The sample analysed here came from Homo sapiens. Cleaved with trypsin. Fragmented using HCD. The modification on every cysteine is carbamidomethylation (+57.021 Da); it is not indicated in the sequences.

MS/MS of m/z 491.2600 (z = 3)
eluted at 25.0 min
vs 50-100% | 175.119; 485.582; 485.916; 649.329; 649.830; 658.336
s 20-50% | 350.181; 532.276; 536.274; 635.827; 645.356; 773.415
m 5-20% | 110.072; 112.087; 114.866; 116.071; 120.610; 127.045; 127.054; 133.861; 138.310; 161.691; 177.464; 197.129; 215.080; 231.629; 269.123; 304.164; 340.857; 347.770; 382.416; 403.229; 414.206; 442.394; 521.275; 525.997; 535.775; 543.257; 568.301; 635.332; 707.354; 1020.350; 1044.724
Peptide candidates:
- REQERQLEVER (99%)
Modified residues: none | Formula: C59H102N22O22 | Intensity explained: 66% | Backbone bonds with an ion: 9 of 10 | From protein: Tubulin-specific chaperone C (TBCC, Q15814) | Location: 32-42 | Neutral mass: 1470.758 Da
Ion assignments: 175.119 y1, 485.916 precursor-17^3+i, 649.830 y10-17^2, 485.582 precursor-17^3, 658.336 y10^2, 649.329 b10^2, 532.276 y4, 645.356 y5, 350.181 b5^2, 773.415 y6, 414.206 b3, 543.257 b4, 269.123 b2-17, 521.275 y8-17^2, 403.229 y3, 304.164 y2, 112.087 imm. R-17